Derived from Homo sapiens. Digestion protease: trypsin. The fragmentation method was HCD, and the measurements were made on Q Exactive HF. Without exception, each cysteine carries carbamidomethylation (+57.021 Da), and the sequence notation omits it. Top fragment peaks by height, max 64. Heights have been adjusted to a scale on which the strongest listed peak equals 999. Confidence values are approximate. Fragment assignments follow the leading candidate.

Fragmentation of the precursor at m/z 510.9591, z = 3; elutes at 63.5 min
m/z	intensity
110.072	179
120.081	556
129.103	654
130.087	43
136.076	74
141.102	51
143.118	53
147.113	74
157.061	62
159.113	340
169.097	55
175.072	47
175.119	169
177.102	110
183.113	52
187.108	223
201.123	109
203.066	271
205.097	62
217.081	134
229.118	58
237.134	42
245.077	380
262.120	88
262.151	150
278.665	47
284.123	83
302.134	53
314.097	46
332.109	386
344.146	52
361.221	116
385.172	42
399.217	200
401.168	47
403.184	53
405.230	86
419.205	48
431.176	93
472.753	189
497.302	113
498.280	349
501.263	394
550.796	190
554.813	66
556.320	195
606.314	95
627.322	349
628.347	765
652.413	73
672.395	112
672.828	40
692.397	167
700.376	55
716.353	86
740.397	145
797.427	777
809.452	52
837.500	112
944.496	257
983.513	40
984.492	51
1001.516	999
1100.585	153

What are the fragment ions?
- y1, 175.119
- y5, 556.320
- y5++, 278.665
- y8, 837.500
- y9++, 497.302
- y10++, 554.813
- y11++, 628.347
- y12++, 692.397
- b3-H2O, 405.230
- int FDR, 419.205
- imm F, 120.081

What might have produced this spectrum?
FKFDRPALPANVR - almost certain, 99%

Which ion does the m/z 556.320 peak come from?
At m/z 556.320: y5, corresponding to the last 5 residues (PANVR), charge 1+.

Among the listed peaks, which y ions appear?
y1, y5, y8, y9, y10, y11 and y12.

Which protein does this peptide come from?
A-kinase anchor protein 11 (AKAP11, Q9UKA4), residues 401 to 413.

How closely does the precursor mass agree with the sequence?
The deviation from the calculated m/z of 510.9562 is +5.7 ppm.